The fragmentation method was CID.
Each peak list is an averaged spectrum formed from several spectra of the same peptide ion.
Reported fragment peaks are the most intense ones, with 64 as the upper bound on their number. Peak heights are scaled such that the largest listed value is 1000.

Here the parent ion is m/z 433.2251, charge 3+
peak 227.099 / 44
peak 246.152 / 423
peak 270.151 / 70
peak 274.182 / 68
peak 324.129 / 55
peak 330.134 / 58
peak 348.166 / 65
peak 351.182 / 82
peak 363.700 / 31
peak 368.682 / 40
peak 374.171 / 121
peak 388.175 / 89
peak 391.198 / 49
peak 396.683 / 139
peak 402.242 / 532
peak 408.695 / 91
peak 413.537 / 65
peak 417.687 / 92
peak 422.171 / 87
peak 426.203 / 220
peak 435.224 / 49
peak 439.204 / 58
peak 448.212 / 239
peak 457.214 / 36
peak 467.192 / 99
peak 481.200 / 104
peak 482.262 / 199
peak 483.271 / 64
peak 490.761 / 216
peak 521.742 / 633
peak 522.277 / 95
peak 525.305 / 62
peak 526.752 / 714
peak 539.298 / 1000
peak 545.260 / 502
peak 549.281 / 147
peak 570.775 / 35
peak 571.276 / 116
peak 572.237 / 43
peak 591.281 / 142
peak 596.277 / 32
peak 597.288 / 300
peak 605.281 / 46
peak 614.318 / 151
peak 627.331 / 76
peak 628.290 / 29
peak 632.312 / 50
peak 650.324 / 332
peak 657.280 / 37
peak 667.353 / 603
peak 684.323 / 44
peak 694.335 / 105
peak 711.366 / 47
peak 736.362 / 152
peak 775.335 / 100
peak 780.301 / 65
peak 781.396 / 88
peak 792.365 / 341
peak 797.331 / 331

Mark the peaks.
246.152: y2 +AR | 448.212: y4 +SD | 545.260: y5 +P | 351.182: y6(2+) +R | 408.695: y7(2+) +D | 521.742: y9(2+) +PE | 348.166: y9(3+) | 482.262: b4 | 597.288: b5 +D | 526.752: b9(2+) | 591.281: y10-17(2+) | 736.362: b6-17 | 368.682: b6-17(2+) | 483.271: b4 isotope

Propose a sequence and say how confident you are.
VRPEDRPSDAR 99%